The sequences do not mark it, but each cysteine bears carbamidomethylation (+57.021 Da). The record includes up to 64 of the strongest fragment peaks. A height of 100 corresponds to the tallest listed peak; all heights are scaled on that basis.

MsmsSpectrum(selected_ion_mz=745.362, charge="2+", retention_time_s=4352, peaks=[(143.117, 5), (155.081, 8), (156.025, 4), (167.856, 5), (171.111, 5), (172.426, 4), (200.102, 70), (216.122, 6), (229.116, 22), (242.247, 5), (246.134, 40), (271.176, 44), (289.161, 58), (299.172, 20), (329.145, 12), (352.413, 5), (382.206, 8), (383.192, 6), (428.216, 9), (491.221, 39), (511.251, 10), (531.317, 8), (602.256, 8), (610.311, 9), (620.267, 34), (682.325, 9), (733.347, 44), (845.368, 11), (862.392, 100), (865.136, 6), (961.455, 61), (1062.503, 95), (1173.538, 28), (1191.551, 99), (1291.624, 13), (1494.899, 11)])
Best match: AGAVETVELESDNR
How sure: 0.99
Explained intensity: 84%
Bond coverage: 9 of 13
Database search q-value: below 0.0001
Stretches of unproven order: A1-A3, S11-D12, N13-R14
Peak annotations: 289.161 is y(2); 491.221 is y(4); 620.267 is y(5); 733.347 is y(6); 862.392 is y(7); 961.455 is y(8); 1062.503 is y(9); 1191.551 is y(10); 200.102 is b(3); 299.172 is b(4); 428.216 is b(5); 602.256 is y(5)-18; 845.368 is y(7)-17; 1173.538 is y(10)-18; 511.251 is b(6)-18; 610.311 is b(7)-18; 271.176 is a(4); 143.117 is internal-AV-28; 171.111 is internal-AV; 229.116 is internal-VE

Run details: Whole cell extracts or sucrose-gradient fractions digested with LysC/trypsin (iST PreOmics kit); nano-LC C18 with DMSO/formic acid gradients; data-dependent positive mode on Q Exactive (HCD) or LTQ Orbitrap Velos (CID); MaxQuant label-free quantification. The sample: organism: Bdellovibrio bacteriovorus; material: cells; extract: whole cell extract; method: Q Exactive, HCD, 120 min gradient. enzyme=trypsin. How were the ions fragmented? By HCD.